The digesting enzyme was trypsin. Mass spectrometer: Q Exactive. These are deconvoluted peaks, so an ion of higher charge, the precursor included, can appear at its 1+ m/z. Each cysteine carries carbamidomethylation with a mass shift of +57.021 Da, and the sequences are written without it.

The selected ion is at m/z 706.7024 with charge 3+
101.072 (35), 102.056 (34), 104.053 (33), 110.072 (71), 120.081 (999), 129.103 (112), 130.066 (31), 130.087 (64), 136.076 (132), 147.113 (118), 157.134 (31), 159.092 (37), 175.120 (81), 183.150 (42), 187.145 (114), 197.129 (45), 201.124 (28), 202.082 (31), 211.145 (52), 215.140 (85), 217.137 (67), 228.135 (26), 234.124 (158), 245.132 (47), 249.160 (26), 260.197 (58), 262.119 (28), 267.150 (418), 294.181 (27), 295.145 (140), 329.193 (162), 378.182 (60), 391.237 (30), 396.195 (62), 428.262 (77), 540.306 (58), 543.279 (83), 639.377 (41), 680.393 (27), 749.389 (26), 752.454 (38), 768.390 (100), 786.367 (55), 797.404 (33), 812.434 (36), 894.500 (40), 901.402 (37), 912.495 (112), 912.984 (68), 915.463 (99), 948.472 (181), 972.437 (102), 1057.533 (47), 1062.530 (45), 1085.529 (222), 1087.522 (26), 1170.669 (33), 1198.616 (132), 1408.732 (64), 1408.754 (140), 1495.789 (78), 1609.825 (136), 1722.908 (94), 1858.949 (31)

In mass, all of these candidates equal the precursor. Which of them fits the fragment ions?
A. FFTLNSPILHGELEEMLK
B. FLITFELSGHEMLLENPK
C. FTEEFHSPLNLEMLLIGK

A

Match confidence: 99%
Ion assignments:
102.056	E immonium
104.053	M immonium
110.072	H immonium
120.081	F immonium
129.103	y1-H2O
130.087	y1-NH3
147.113	y1
183.150	internal-PI-CO
187.145	internal-TL-CO
197.129	internal-TL-H2O
202.082	internal-NS
211.145	internal-PI
215.140	internal-TL
217.137	internal-ML-CO
228.135	internal-LN
245.132	internal-ML
260.197	y2
267.150	a2
295.145	b2
378.182	b3-H2O
391.237	y3
396.195	b3
543.279	y9++
912.495	y16++
948.472	y8
1085.529	y9
1198.616	y10
1408.754	y12
1495.789	y13
1609.825	y14
1722.908	y15